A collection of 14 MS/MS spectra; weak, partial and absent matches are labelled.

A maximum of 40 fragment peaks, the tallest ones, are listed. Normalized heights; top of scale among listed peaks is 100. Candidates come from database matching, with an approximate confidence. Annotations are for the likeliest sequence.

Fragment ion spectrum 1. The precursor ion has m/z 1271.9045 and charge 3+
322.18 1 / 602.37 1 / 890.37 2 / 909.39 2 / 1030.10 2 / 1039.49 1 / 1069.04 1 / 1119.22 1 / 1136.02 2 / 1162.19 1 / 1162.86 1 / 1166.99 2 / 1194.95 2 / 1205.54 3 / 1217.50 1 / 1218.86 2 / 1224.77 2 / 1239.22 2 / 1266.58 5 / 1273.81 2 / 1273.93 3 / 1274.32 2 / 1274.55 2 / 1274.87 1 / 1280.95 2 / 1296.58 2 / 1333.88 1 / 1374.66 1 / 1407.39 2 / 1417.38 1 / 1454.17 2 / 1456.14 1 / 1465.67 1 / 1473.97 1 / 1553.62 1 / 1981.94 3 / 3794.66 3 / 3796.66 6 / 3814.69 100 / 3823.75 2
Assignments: y5 602.37; y18 1981.94; b20 2+ 1166.99; b21 2+ 1217.50; b8-H2O 890.37
Putative IDs: {"TVMDDFAQFLDTC[Carbamidomethyl]C[Carbamidomethyl]KAADKDTC[Carbamidomethyl]FSTEGPNLVTR": "60%"}

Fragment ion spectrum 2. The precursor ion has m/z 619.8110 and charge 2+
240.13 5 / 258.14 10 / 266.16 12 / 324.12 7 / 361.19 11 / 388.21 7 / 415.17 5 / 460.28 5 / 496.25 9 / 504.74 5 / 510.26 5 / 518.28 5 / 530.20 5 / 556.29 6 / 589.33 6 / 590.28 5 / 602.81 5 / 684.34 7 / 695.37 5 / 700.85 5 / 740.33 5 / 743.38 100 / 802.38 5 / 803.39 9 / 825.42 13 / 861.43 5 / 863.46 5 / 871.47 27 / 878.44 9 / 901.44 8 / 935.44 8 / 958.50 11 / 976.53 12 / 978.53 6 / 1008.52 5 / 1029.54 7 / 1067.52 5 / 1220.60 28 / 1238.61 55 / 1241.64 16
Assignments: y6 743.38; y7 871.47; y8 1008.52; b4 496.25; b8 878.44; precursor 1238.61
Putative IDs: {"ETHKPLGDWR": "50%"}

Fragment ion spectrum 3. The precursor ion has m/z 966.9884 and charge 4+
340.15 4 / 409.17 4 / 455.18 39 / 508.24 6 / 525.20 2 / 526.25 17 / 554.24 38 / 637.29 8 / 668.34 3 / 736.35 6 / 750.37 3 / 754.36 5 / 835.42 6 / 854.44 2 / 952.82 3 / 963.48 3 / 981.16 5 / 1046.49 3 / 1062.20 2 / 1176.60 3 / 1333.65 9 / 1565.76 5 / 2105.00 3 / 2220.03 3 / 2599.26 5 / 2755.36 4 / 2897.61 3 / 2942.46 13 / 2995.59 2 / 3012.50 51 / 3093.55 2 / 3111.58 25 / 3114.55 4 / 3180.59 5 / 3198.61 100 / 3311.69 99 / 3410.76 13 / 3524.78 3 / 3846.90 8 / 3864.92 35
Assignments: no assignments
Putative IDs: none found

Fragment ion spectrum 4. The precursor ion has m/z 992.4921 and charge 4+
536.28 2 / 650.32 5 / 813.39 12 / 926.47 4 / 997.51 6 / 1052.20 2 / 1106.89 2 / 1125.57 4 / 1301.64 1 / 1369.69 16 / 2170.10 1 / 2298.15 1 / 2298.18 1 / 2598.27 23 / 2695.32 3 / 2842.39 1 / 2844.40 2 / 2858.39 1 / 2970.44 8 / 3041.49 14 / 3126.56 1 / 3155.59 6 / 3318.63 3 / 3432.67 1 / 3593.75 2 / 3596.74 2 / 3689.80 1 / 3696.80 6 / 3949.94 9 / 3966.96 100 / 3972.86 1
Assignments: y4 536.28; y5 650.32; y6 813.39; y7 926.47; y8 997.51; y9 1125.57; y11 1369.69; b19 2170.10; b20 2298.15; b24 2598.27; b25 2695.32; b26 2842.39; b27 2970.44; b28 3041.49; b29 3+ 1052.20; precursor 3966.96
Putative IDs: {"IYTLSSNKPQRPGFSHENIQGGGEPFQALYNYTPR": "90%"}
Protein: Sorbin and SH3 domain-containing protein 2 (Sorbs2, Q3UTJ2)

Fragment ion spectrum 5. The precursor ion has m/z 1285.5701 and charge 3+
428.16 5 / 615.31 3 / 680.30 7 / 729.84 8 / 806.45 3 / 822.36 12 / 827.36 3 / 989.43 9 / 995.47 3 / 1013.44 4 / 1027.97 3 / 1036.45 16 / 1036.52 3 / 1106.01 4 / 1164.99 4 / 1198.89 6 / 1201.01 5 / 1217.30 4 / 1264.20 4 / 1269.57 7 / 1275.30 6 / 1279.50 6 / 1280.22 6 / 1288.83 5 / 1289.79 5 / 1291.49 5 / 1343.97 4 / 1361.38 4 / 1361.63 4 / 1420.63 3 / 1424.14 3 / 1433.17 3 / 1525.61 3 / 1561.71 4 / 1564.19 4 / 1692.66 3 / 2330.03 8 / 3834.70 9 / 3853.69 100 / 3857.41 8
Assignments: no assignments
Putative IDs: no confident match

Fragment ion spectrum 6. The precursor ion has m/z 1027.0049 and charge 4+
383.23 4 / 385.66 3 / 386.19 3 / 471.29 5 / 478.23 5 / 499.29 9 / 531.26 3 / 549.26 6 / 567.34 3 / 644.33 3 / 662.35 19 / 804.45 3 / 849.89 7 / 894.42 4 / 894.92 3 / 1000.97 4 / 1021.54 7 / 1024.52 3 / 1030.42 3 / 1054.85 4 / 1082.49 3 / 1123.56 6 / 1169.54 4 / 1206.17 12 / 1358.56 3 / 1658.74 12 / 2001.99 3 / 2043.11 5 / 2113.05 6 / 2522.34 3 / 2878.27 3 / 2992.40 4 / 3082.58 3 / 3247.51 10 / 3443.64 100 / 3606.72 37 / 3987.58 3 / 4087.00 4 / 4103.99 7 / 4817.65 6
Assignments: y16 1658.74; y19 2+ 1000.97; y30 3247.51; y32 3443.64; y33 3606.72; b6 499.29; b7 662.35; b7-H2O 644.33; a6 471.29
Putative IDs: {"ALSGGLYPVSAVLC[Carbamidomethyl]DDEIMLTIKPGEHGSTYGGNPLGC[Carbamidomethyl]R": "60%"}

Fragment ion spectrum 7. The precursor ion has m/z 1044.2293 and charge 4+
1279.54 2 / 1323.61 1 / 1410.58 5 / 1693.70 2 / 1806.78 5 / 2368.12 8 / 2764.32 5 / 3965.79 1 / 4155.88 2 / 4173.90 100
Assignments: y21 2368.12; y25 2764.32; y35 3965.79; b11 1279.54; b12 1410.58; b15 1693.70; b16 1806.78; precursor 4173.90
Putative IDs: {"AHC[Carbamidomethyl]LSEVEHDTMPADLPAIAADFVEDQEVC[Carbamidomethyl]KNYAEAK": "60%"}

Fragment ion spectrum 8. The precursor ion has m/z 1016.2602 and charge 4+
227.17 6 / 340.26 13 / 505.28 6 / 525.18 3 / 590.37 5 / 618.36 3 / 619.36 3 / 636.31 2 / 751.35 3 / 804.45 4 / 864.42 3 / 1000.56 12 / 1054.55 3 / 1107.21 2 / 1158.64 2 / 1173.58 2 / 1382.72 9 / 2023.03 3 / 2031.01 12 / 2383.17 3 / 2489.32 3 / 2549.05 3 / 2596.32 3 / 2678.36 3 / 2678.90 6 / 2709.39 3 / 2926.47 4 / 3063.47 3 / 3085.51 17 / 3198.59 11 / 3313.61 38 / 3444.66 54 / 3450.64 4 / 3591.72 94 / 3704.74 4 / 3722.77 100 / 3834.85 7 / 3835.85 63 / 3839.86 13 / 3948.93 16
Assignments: y7 804.45; y9 1000.56; y11 1158.64; y13 1382.72; y19 2+ 1054.55; y23 2596.32; y24 2709.39; y27 3085.51; y28 3198.59; y29 3313.61; y30 3444.66; y31 3591.72; y32 3722.77; y33 3835.85; y34 3948.93; b2 227.17; b3 340.26; b5 618.36; y32-H2O 3704.74
Putative IDs: {"ILIMFMDIC[Carbamidomethyl]SELSKLC[Carbamidomethyl]QHFEALHSGTPVTNSLLEK": "90%"}
Protein: Sperm acrosome-associated protein 9 (Spaca9, Q7TPM5)

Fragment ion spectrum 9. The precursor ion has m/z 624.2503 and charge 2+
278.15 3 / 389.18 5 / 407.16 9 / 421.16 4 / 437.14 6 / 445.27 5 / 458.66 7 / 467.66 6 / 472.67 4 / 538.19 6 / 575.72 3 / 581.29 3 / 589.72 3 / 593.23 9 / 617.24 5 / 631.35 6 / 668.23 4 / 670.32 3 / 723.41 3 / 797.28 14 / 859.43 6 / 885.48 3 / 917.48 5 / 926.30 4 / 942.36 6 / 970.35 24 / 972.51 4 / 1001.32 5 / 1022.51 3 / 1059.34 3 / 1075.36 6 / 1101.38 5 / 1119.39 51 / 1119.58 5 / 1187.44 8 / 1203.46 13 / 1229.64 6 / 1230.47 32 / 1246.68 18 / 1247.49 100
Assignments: no assignments
Putative IDs: unknown

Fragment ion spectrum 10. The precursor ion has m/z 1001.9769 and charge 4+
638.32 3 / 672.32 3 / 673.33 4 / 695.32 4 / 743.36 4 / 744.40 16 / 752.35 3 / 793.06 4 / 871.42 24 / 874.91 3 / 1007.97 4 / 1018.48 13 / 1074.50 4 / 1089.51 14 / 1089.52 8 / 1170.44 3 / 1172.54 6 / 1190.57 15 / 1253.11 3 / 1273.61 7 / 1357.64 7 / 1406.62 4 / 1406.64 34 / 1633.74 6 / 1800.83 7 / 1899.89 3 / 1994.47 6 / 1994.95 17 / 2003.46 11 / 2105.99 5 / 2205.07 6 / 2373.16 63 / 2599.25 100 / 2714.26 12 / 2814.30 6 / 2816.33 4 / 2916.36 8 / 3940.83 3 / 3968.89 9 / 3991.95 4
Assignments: y6 744.40; y14 2+ 874.91; y17 2105.99; y18 2205.07; y20 2373.16; y22 2599.25; y23 2714.26; y23 2+ 1357.64; y25 2916.36; b6 672.32; b7 743.36; b8 871.42; b9 1018.48; b10 1089.52; b11 1190.57; b13 1406.64; b14 2+ 752.35; b17 1800.83; b18 1899.89; b11-H2O 1172.54; b12-H2O 1273.61; b13-NH3 2+ 695.32
Putative IDs: {"KEVEDAAQFATTDPEPAVEDIANYLYHQDPPFEVR": "90%"}
Protein: Pyruvate dehydrogenase E1 component subunit alpha, testis-specific form, mitochondrial (Pdha2, P35487)

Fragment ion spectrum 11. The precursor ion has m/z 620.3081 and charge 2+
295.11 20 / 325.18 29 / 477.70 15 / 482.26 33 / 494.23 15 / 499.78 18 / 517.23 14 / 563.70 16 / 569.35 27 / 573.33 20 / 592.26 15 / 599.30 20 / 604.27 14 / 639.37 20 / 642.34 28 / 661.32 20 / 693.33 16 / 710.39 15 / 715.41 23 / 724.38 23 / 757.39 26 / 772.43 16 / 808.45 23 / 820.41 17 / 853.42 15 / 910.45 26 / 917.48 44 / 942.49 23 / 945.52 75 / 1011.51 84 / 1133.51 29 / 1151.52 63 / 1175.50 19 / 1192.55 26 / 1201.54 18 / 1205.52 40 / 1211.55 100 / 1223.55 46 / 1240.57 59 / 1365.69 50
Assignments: y4 482.26; y6 724.38; y7 853.42; y8 910.45; y9 1011.51
Putative IDs: {"DITGELEYATK": "90%"}
Protein: PITH domain-containing protein 1 (Pithd1, Q8BWR2)

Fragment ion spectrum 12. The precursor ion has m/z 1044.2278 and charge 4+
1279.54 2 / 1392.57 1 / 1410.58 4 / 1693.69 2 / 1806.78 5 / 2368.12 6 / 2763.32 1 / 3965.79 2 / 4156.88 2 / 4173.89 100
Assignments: y21 2368.12; y35 3965.79; b11 1279.54; b12 1410.58; b15 1693.69; b16 1806.78; b12-H2O 1392.57; precursor 4173.89
Putative IDs: {"AHC[Carbamidomethyl]LSEVEHDTMPADLPAIAADFVEDQEVC[Carbamidomethyl]KNYAEAK": "60%"}

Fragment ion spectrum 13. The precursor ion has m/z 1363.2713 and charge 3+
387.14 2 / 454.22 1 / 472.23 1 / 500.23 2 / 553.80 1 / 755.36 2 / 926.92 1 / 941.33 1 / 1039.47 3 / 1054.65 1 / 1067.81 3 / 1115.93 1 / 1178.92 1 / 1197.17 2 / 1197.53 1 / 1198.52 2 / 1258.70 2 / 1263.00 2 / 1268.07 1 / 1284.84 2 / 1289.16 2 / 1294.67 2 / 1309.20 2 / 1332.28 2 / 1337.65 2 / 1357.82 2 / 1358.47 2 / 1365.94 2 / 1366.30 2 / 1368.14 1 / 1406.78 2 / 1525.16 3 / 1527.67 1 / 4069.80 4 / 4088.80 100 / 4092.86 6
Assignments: y20 2+ 1039.47; y24 2+ 1198.52; b4 387.14; b5 500.23; b8 755.36
Putative IDs: {"EADALPASTQEQDQAHGSSSPEPAGSPSEGEGVSTWESFK": "60%"}

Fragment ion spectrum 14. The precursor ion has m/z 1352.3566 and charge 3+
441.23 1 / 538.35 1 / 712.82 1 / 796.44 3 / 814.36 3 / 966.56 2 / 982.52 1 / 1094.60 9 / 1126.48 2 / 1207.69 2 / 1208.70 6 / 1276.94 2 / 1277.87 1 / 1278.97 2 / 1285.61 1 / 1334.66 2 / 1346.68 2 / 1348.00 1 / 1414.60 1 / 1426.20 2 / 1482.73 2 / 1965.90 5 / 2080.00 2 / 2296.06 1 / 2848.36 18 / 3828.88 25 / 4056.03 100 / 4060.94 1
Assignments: y11 2+ 712.82; y16 1965.90; y25 2848.36; y34 3828.88; b5 538.35; b7 796.44; b9 966.56; b10 1094.60; b11 1207.69; precursor-NH3 3+ 1346.68; PTLE internal 441.23
Putative IDs: {"IIPTLEEGLQLPSPTATSQLPLESDAVEC[Carbamidomethyl]LNYQHYK": "60%"}

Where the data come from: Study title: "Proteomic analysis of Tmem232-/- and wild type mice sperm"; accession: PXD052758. This one is from Mus musculus. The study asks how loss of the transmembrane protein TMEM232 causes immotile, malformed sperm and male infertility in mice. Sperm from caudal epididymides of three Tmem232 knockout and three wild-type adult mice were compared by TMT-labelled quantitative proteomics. The protease here was trypsin. MS/MS acquired on timsTOF Pro. The peak lists were processed by MaxQuant, which moves fragments of known charge to their 1+ m/z.